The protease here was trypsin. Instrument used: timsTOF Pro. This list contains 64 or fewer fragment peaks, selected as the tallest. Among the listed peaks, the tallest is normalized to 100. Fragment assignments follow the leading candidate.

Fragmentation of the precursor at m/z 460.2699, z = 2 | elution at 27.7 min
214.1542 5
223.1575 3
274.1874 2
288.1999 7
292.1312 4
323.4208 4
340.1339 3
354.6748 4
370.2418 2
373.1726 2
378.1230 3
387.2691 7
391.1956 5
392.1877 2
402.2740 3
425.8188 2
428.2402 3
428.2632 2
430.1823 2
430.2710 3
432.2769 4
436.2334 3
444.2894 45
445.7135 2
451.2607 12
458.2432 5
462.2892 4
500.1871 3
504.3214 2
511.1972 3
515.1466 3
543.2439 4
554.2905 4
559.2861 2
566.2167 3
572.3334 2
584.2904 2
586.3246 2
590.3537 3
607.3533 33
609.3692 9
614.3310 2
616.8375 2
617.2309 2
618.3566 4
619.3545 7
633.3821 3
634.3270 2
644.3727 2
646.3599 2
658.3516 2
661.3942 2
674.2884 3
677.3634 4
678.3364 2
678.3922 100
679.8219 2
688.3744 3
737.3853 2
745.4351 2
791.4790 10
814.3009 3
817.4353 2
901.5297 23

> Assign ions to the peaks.
214.1542 = a2, 288.1999 = y2, 370.2418 = y3-NH3, 387.2691 = y3, 391.1956 = internal-AYGV, 444.2894 = y4, 451.2607 = prec-H2O²⁺, 458.2432 = b4-H2O, 607.3533 = y5, 614.3310 = b6-H2O, 678.3922 = y6, 745.4351 = b7, 791.4790 = y7

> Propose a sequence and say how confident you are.
QIAYGVIR
Match probability: 0.99

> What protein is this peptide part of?
Glutathione S-transferase (CCNA_02516, A0A0H3CAQ4), residues 133 to 140.

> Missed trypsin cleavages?
Missed sites: 0.

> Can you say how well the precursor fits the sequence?
The calculated value is m/z 460.2716, and the resulting error is -3.8 ppm.